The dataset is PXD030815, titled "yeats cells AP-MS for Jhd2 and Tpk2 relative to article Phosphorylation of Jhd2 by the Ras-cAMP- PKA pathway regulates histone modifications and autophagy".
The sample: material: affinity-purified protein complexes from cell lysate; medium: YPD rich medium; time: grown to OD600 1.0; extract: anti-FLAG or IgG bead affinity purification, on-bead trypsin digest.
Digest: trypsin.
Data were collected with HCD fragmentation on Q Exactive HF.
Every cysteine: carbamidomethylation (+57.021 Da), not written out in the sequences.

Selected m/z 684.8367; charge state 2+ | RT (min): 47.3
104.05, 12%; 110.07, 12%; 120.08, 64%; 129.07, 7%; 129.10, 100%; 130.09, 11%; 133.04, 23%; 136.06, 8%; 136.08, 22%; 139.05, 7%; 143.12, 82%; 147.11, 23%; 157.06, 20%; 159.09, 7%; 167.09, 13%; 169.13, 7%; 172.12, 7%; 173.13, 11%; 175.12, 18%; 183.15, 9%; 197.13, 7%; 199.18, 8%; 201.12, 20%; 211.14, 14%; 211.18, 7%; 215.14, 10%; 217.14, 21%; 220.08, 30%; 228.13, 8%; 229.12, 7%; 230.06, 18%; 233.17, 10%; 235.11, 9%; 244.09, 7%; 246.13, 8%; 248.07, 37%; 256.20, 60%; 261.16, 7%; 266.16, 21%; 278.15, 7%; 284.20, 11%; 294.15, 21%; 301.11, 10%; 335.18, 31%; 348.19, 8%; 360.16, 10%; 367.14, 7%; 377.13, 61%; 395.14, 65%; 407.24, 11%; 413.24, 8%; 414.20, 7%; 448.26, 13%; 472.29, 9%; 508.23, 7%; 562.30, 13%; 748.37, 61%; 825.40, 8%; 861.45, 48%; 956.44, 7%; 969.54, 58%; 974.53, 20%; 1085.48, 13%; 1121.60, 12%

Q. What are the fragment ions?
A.
mz,ion
147.11,y1 +K
278.15,y2 +M
335.18,y3 +G
448.26,y4 +I
562.30,y5 +N
748.37,y7 +GE
861.45,y8 +L
974.53,y9 +L
1121.60,y10 +F
248.07,b2 +CS
395.14,b3 +F
508.23,b4 +L
129.10,y1-H2O
130.09,y1-NH3
230.06,b2-H2O
377.13,b3-H2O
133.04,a1
220.08,a2
367.14,a3
228.13,internal-NI
235.11,internal-SF
244.09,internal-EN
284.20,internal-LLG
301.11,internal-GEN
348.19,internal-SFL
413.24,internal-LLGE
414.20,internal-LGEN
104.05,Imm-M
120.08,Imm-F

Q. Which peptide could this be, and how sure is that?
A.
1. CSFLLGENIGMK, almost certain, 99%